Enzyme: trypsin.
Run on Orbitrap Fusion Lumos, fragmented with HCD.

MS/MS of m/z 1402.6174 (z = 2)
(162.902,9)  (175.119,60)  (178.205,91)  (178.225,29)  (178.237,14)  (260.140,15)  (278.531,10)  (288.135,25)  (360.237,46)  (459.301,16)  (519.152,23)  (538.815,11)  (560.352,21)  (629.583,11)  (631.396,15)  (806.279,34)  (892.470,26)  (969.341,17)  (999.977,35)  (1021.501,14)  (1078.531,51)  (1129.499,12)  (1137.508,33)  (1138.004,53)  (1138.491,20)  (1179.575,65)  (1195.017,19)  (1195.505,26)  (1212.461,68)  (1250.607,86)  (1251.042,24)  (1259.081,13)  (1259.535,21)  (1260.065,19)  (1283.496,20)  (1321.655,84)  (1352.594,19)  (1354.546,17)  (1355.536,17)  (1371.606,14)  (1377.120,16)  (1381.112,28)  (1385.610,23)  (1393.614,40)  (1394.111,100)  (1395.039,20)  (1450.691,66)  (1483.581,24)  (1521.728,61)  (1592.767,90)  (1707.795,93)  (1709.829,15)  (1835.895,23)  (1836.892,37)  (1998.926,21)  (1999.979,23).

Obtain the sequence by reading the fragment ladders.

Precursor at m/z 1402.6174 and 2+, hence neutral mass 2803.220 Da.

In the y series, reading runs from the C-terminus and begins at water plus a proton (19.018):
y1 175.119: +156.101 = R
y3 360.237: +185.118 = perhaps G + K (order unknown)
y4 459.301: +99.064 = V
y5 560.352: +101.051 = T
y6 631.396: +71.044 = A
y8 892.470: +261.074 = perhaps C(+57.02) + T, or M(+15.99) + N (order unknown)
y9 1021.501: +129.031 = E
y10 1078.531: +57.030 = G
y11 1179.575: +101.044 = T
y12 1250.607: +71.032 = A
y13 1321.655: +71.048 = A
y14 1450.691: +129.036 = E
y15 1521.728: +71.037 = A
y16 1592.767: +71.039 = A
y17 1707.795: +115.028 = D
y18 1835.895: +128.100 = K
Gap between the last y ion and the whole peptide (MH+): 968.33 = an open gap

From a start of one proton (1.007), the b ions read from the N-terminal end:
b2 288.135: +287.128 = perhaps M + R, or T + W (order unknown)
b(n) 806.279: +518.144 = an open gap
b(n) 969.341: +163.062 = Y
b(n) 1212.461: +243.120 = perhaps D + K, or G + W, or R + S (order unknown)
b(n) 1283.496: +71.035 = A
b(n) 1354.546: +71.050 = A
b(n) 1483.581: +129.035 = E

Combined: [gap 287.128][gap 518.144]YKDAAEAATGE[gap 261.074]ATV[gap 185.118]R. These steps give only the mass of each gap.

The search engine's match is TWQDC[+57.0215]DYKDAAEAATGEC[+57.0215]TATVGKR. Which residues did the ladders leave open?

287.128 Da is TW, whose residues add up to 287.127.
518.144 Da is QDC[+57.0215]D, whose residues add up to 518.143.
261.074 Da is C[+57.0215]T, whose residues add up to 261.078.
185.118 Da is GK, whose residues add up to 185.116.
Calculated mass 2803.218 Da; observed 2803.220 Da.

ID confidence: 99%
What each peak is: {"y1": 175.119, "a2": 260.140, "b2": 288.135, "y3": 360.237, "y4": 459.301, "int. QDC[+57.0215]D": 519.152, "y5": 560.352, "y6": 631.396, "b6": 806.279, "y8": 892.470, "b7": 969.341, "y19(2+)": 999.977, "y9": 1021.501, "y10": 1078.531, "y21(2+)": 1137.508, "y21(2+) 13C": 1138.004, "y11": 1179.575, "y22(2+)": 1195.017, "b9": 1212.461, "y12": 1250.607, "b10": 1283.496, "y13": 1321.655, "b11": 1354.546, "parent-18(2+)": 1393.614, "parent-17(2+)": 1394.111, "y14": 1450.691, "b12": 1483.581, "y15": 1521.728, "y16": 1592.767, "y17": 1707.795, "y18": 1835.895, "y18 13C": 1836.892, "y19": 1998.926}